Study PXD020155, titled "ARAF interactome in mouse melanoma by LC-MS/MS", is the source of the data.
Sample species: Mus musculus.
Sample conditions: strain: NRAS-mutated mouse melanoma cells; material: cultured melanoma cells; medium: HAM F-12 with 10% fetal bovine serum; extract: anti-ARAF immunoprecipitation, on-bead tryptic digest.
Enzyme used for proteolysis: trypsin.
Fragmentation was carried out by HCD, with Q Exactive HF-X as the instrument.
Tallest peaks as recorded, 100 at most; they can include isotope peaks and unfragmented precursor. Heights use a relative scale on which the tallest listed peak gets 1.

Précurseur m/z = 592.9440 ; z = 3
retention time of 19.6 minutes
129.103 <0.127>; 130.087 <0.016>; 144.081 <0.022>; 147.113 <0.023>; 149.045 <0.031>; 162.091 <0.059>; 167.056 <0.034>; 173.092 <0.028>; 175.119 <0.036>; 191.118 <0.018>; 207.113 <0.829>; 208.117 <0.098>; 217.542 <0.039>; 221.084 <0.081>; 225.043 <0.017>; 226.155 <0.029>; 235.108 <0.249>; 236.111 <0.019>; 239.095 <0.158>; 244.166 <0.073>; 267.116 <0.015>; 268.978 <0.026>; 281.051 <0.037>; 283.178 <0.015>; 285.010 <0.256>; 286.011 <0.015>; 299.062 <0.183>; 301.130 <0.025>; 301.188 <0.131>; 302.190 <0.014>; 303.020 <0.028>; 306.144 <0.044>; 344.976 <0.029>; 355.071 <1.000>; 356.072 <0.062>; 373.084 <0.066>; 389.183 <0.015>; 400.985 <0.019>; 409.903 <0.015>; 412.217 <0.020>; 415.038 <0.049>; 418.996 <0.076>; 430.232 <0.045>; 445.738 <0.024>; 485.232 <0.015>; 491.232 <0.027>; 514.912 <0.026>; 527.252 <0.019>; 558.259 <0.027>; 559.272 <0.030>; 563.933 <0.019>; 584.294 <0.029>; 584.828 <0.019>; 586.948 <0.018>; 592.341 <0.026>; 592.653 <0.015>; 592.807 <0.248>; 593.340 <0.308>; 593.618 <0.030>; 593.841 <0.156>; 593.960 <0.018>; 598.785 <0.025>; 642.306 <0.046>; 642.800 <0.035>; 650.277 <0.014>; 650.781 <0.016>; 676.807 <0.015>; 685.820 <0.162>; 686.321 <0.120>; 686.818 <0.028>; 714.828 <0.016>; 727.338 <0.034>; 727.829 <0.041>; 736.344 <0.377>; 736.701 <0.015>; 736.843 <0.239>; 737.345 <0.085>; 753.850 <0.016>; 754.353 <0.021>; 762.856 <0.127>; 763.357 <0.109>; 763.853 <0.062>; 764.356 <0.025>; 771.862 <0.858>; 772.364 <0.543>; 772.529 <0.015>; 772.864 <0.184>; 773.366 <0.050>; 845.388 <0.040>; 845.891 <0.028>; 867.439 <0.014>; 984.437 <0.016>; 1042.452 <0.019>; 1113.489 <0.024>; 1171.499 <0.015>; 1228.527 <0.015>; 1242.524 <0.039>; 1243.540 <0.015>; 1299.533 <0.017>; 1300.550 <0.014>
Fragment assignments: 147.113 y1, 244.166 y2, 301.188 y3, 430.232 y4, 559.272 y5, 598.785 y10(2+), 642.306 y11(2+), 685.820 y12(2+), 736.344 y13(2+), 491.232 y13(3+), 771.862 y14(2+), 514.912 y14(3+), 845.388 y15(2+), 563.933 y15(3+), 235.108 b2, 306.144 b3, 129.103 y1-18, 130.087 y1-17, 226.155 y2-18, 283.178 y3-18, 412.217 y4-18, 727.338 y13-18(2+), 727.829 y13-17(2+), 762.856 y14-18(2+), 389.183 b4-18, 207.113 a2, 173.092 int AT, 208.117 a2 M+1, 236.111 b2 M+1, 302.190 y3 M+1, 686.321 y12(2+) M+1, 686.818 y12(2+) M+2, 736.843 y13(2+) M+1, 737.345 y13(2+) M+2, 763.357 y14-18(2+) M+1, 763.853 y14-18(2+) M+2, 764.356 y14-18(2+) M+3, 772.364 y14(2+) M+1, 772.864 y14(2+) M+2, 773.366 y14(2+) M+3, 845.891 y15(2+) M+1
Best match: SFATSSHRNTEEEGPK
Assignment confidence: firm, 99%
Theoretical neutral mass: 1775.8075 Da; Precursor mass error: +1.5 ppm; Source protein: Bcl-2-associated transcription factor 1 (Bclaf1, Q8K019); Position in protein: 420-435; Neutral mass: 1775.810 Da; Residues the ladder does not order: H7-E11